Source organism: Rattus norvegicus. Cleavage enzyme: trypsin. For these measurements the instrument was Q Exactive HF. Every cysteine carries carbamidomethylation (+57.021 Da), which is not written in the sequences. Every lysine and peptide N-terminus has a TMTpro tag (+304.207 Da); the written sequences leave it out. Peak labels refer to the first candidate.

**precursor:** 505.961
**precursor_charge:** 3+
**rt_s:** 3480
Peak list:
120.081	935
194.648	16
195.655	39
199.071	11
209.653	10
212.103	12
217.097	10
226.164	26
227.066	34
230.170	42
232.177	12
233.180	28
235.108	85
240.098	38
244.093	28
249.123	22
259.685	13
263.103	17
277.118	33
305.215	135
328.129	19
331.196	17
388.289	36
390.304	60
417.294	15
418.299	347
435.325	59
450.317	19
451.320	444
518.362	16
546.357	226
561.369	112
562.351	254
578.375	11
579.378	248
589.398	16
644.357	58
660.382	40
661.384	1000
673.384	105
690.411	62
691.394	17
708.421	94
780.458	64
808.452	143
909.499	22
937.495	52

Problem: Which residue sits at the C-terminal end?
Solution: Lysine [K].

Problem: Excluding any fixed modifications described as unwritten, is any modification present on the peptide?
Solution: No.

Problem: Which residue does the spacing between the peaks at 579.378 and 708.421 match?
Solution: The two peaks differ by 129.043; this matches glutamate (E), residue mass 129.043.

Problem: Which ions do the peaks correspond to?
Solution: 120.081 imm(F); 226.164 y1++; 235.108 internal-DF-CO; 244.093 internal-QD; 249.123 internal-FE-CO; 263.103 internal-DF; 277.118 internal-FE; 305.215 whole tag; 390.304 a1; 418.299 b1; 451.320 y1; 518.362 a2; 546.357 b2; 561.369 y2-H2O; 562.351 y2-NH3; 579.378 y2; 644.357 b3-NH3; 661.384 b3; 690.411 y3-H2O; 691.394 y3-NH3; 708.421 y3; 780.458 a4; 808.452 b4; 909.499 a5; 937.495 b5

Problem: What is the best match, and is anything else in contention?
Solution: LQDFEQK (near certain, 99%)

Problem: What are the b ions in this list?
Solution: b1, b2, b3, b4 and b5.

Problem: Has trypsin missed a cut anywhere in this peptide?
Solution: No missed cleavages.